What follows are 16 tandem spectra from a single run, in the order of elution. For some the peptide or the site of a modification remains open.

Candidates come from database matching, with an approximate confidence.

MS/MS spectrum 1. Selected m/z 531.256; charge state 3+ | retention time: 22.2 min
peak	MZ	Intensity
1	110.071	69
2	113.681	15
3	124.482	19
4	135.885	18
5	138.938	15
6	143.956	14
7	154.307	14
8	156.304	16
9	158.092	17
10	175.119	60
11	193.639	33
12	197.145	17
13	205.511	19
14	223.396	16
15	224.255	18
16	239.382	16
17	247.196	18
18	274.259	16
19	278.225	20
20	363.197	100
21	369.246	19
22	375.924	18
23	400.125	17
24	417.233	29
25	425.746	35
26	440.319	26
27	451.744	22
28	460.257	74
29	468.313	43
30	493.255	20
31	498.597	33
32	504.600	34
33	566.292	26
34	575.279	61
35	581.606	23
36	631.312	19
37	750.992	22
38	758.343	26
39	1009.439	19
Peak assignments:
mz,ion
110.071,immonium H
158.092,y1-NH3
175.119,y1
193.639,b1(2+)
363.197,y3
417.233,b5-NH3(2+)
425.746,b5(2+)
460.257,b6-H3PO4(2+)
468.313,b2-NH3
498.597,p-H3PO4(3+)
566.292,b8-H3PO4(2+)
575.279,y5
758.343,y7-H3PO4
1009.439,y9-H3PO4
Ranking:
- [TMT6plex]-RVHNNS[Phospho]PDTSR (probable)
Formula: C58[13C]4H104N22[15N]O24P
Calculated mass: 1590.7467 Da
Intensity explained: 57%
Bonds covered: 5 of 10
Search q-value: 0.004

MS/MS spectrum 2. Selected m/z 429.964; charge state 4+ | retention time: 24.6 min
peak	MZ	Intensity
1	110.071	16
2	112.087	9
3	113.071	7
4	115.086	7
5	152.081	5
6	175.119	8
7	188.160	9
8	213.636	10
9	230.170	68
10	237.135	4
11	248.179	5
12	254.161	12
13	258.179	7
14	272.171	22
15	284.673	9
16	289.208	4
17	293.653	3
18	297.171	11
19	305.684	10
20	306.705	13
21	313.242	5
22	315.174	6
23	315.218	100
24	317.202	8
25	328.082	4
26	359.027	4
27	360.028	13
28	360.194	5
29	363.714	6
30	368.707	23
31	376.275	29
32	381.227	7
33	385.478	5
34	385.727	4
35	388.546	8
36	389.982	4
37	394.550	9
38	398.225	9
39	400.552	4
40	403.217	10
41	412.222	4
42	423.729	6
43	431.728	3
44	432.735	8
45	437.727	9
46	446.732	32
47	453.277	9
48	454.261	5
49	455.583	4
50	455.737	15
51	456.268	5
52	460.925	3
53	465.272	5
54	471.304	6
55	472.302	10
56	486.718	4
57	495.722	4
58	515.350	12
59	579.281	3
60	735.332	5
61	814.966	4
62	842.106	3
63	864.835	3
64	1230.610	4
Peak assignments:
mz,ion
110.071,immonium H
112.087,immonium R-NH3
230.170,tag ion
258.179,y2-NH3(2+)
289.208,a1
297.171,b3-NH3(2+)
305.684,b3(2+)
306.705,y3-NH3(2+)
315.218,y3(2+)
317.202,b1
368.707,b5-H3PO4(2+)
376.275,y1
412.222,b6-H3PO4(2+)
454.261,b2
495.722,b7-H3PO4(2+)
515.350,y2-NH3
Ranking:
- [TMT6plex]-SHRGS[Phospho]SS[Phospho]PRK[TMT6plex] (possible)

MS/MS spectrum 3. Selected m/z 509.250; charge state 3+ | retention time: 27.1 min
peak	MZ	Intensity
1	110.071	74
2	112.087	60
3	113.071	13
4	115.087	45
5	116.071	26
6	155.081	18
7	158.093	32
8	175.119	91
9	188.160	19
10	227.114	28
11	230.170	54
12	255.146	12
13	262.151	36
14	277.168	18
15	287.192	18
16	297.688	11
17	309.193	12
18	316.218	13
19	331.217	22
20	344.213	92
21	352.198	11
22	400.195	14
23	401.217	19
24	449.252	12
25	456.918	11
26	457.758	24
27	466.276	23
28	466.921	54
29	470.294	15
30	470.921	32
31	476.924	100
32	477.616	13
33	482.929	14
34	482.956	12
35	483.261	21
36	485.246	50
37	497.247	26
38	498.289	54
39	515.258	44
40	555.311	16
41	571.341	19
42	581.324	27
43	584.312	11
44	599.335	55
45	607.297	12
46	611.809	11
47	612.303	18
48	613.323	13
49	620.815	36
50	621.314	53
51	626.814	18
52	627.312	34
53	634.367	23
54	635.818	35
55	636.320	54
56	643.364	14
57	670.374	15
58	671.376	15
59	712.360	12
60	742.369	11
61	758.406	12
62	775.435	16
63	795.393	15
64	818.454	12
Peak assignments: -
Ranking: no confident match

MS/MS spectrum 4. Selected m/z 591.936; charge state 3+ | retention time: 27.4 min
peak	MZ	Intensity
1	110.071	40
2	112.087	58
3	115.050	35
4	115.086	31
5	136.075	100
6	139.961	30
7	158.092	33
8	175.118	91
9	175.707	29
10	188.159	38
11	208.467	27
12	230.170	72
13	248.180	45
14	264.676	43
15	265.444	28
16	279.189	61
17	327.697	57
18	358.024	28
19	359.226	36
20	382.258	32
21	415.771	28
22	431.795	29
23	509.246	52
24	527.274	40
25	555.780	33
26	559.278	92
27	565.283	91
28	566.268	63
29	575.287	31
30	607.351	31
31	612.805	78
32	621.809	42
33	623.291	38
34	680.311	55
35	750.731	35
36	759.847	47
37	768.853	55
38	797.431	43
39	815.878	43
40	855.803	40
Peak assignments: -
Ranking: none found

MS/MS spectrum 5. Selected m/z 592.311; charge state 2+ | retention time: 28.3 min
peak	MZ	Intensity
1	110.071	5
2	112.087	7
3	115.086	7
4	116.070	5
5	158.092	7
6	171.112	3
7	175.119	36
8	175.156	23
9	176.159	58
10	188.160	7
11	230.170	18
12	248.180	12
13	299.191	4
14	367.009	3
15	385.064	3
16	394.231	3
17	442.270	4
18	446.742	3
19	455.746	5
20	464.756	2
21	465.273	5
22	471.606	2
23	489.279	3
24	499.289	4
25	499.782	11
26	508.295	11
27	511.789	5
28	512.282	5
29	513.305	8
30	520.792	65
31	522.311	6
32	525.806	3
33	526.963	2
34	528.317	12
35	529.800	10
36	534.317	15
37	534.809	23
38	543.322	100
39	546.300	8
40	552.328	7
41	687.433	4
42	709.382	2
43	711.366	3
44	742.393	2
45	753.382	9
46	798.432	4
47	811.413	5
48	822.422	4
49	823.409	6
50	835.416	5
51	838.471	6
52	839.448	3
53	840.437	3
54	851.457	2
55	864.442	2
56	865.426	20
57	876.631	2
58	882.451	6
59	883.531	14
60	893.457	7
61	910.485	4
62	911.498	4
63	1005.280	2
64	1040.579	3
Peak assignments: -
Ranking: no peptide assigned

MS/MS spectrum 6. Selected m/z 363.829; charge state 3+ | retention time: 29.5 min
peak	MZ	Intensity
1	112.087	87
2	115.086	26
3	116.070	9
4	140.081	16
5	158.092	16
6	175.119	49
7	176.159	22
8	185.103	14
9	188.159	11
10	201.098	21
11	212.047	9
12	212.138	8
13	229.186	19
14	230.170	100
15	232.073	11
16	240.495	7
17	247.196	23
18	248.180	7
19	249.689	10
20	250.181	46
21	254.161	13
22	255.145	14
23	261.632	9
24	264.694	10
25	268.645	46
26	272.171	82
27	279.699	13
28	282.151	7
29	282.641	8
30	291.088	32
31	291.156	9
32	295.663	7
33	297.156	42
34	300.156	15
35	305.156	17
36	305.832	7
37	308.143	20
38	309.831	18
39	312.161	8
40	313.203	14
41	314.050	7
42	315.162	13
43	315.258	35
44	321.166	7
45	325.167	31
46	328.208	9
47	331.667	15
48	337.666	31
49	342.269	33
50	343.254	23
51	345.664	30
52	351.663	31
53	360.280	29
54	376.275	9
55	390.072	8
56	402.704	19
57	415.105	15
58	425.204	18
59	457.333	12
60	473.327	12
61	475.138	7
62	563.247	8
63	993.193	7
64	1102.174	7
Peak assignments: -
Ranking: no peptide assigned

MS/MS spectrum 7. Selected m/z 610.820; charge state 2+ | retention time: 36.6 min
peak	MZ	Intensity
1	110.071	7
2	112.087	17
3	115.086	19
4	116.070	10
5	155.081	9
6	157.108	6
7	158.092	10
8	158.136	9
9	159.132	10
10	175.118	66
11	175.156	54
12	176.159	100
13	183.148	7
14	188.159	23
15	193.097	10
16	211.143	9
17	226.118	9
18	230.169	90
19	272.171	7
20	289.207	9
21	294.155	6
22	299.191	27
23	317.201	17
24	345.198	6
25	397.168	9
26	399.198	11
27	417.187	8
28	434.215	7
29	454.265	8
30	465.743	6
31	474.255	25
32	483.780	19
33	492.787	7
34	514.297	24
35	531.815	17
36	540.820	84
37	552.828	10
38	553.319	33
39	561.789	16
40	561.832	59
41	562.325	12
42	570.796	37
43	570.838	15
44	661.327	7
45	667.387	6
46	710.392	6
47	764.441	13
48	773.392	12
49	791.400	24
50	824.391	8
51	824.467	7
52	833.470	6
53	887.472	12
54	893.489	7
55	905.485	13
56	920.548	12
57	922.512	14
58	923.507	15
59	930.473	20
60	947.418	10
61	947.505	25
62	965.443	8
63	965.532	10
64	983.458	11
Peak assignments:
mz,ion
112.087,immonium R-NH3
157.108,y1-H2O
158.092,y1-NH3
175.118,y1
230.169,tag ion
397.168,b1
514.297,y4
561.832,p-H3PO4(2+)
710.392,y6-NH3
824.467,y7
Ranking:
- [TMT6plex]-S[Phospho]PGRPLER (possible)

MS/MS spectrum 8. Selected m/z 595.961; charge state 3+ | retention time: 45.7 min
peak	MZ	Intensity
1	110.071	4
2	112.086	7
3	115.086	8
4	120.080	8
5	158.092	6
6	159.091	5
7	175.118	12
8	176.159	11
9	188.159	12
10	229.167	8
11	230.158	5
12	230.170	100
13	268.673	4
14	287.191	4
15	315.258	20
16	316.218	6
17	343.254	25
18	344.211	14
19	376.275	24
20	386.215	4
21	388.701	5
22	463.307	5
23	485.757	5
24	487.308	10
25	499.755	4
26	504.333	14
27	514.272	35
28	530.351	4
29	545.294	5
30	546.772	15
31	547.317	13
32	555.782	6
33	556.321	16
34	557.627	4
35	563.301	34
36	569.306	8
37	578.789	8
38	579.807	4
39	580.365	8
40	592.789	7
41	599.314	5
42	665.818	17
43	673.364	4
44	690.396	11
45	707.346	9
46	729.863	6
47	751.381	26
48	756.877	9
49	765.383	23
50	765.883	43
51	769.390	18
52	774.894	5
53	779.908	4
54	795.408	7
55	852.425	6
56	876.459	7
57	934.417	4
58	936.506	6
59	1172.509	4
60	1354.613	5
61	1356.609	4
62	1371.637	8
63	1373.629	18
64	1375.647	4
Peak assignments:
mz,ion
112.086,immonium R-NH3
159.091,immonium W
230.170,tag ion
316.218,a1
344.211,b1
376.275,y1
487.308,y2-NH3
499.755,b7-H3PO4(2+)
504.333,y2
545.294,y8(2+)
563.301,p-H3PO4(3+)
579.807,y9-H3PO4(2+)
592.789,b9-H3PO4(2+)
599.314,b3-H3PO4
673.364,y4-NH3
690.396,y4
876.459,y6
Ranking:
- [TMT6plex]-NWS[Phospho]GRGEGEQK[TMT6plex] (probable)
Formula: C67[13C]8H119N20[15N]2O26P
Calculated mass: 1784.8613 Da
Intensity explained: 35%
Bonds covered: 6 of 10
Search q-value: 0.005

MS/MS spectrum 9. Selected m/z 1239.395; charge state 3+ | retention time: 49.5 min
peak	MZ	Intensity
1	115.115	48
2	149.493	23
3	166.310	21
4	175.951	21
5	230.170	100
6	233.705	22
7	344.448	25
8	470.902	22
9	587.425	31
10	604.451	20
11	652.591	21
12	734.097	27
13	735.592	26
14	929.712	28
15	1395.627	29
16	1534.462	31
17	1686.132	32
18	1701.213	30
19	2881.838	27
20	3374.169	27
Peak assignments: -
Ranking: none found

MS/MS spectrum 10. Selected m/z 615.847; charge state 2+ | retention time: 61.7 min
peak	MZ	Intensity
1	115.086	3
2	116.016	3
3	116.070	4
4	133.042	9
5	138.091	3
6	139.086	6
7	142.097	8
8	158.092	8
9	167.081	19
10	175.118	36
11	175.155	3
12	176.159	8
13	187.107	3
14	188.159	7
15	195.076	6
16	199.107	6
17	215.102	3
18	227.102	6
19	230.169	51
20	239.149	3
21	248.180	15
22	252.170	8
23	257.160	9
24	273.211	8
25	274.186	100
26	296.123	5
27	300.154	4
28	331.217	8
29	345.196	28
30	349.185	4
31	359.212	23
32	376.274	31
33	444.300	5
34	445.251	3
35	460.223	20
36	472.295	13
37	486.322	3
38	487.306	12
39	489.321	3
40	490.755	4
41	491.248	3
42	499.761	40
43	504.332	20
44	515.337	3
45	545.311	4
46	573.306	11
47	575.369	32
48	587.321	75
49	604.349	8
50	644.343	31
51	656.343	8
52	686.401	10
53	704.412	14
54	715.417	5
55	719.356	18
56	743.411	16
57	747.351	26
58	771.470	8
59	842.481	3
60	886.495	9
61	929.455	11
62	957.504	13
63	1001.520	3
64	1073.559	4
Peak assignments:
mz,ion
158.092,y1-NH3
175.118,y1
230.169,tag ion
257.160,y2-NH3
274.186,y2
345.196,b1
842.481,b5
886.495,y7
957.504,b6
Ranking:
- [TMT6plex]-DRRGQDVR (possible)

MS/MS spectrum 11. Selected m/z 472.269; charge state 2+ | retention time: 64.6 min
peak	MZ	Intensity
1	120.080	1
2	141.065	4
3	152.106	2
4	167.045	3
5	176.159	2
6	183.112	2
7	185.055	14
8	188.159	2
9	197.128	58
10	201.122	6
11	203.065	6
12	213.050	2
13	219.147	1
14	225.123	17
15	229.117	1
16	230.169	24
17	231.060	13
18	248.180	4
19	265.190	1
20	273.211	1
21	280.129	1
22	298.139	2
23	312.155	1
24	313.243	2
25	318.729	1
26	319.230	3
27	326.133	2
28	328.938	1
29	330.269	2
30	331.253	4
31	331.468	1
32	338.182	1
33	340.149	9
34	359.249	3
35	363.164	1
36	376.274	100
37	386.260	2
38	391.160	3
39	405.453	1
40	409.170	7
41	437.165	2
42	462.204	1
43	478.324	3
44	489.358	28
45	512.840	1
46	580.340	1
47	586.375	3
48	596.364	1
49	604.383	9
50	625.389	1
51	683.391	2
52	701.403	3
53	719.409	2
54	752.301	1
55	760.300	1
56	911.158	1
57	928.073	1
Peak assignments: -
Ranking: none found

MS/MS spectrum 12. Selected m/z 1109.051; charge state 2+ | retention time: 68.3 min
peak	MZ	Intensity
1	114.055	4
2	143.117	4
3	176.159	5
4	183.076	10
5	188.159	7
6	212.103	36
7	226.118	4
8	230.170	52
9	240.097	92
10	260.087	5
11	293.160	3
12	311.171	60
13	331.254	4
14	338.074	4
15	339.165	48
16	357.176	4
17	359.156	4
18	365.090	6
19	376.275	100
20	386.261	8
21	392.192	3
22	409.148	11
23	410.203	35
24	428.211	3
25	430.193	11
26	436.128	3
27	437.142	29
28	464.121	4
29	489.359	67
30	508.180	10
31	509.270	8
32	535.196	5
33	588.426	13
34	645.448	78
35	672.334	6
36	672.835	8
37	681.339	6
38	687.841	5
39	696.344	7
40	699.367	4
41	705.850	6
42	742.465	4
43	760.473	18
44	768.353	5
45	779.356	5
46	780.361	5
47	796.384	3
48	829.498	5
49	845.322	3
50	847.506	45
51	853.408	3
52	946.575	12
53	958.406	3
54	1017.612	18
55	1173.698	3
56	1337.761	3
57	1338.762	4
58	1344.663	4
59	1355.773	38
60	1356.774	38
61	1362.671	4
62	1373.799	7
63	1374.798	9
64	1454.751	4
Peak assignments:
mz,ion
226.118,internal GPA
230.170,tag ion
376.275,y1
588.426,y3
645.448,y4
699.367,y11(2+)
742.465,y5-H2O
760.473,y5
853.408,b8-CH4SO
1454.751,y12
Ranking:
- [Acetyl]-M[Oxidation]YEALPGPAPENEDGLVK[TMT6plex] (possible)

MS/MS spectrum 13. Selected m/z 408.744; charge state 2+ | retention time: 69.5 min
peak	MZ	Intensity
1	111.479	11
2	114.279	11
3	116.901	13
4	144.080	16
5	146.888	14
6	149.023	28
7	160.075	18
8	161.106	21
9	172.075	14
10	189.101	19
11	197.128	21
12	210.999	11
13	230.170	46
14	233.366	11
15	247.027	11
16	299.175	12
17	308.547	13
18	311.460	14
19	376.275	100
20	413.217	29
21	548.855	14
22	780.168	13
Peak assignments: -
Ranking: no confident match

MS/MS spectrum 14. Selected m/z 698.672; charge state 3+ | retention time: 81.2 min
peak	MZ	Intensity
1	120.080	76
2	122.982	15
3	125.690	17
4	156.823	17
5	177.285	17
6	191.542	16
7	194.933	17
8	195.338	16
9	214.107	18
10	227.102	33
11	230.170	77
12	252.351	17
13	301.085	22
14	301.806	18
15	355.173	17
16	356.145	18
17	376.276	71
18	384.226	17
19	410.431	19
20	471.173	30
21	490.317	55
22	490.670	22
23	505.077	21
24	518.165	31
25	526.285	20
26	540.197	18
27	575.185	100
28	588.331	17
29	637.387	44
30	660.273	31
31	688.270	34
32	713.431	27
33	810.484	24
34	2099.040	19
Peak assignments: -
Ranking: no confident match

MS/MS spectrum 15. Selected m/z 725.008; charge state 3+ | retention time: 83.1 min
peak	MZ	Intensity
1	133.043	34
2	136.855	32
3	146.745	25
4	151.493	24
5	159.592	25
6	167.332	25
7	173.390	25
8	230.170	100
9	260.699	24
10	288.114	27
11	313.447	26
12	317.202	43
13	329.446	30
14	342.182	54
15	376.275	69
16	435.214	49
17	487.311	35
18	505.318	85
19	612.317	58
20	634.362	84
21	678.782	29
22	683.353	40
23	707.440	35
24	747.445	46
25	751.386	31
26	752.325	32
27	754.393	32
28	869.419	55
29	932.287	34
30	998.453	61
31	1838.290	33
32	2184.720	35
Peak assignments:
mz,ion
133.043,immonium C(cam)
230.170,tag ion
317.202,b1
376.275,y1
487.311,y2-H2O
505.318,y2
612.317,b4-H3PO4
634.362,y3
683.353,b5-H3PO4
747.445,y4
754.393,b6-H3PO4
869.419,b7-H3PO4
998.453,b8-H3PO4
Ranking:
- [TMT6plex]-SPS[Phospho]EAADEVC[Carbamidomethyl]ALEEK[TMT6plex] (probable)
- [TMT6plex]-S[Phospho]PSEAADEVC[Carbamidomethyl]ALEEK[TMT6plex] (unlikely)
Formula: C82[13C]8H148N19[15N]2O36PS
Calculated mass: 2172.0063 Da
Intensity explained: 56%
Bonds covered: 5 of 14
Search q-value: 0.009

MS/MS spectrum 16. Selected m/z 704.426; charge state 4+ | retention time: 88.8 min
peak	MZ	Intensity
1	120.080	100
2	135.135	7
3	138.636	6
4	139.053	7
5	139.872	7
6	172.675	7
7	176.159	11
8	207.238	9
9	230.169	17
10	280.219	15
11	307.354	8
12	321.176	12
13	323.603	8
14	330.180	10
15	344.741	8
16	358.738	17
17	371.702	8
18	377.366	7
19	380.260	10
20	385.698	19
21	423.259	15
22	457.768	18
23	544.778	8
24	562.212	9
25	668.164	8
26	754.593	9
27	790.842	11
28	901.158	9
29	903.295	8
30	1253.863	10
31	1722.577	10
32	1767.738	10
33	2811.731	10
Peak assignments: -
Ranking: no peptide assigned

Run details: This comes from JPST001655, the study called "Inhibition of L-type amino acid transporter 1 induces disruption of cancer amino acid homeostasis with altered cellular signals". In terms of species, the sample is from Homo sapiens. Phosphoproteomics of three human biliary tract cancer cell lines treated briefly with the LAT1 inhibitor JPH203 versus untreated controls. Cells were treated for 15 or 30 minutes to find immediate phosphorylation signaling changes. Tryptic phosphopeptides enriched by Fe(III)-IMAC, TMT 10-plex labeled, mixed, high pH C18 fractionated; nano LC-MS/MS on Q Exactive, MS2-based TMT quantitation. The sample: material: biliary tract cancer cells; strain: KKU-055; time: 30 min; extract: Fe(III)-IMAC phosphopeptide enrichment. The proteins were cleaved with trypsin. Spectrometer: Q Exactive.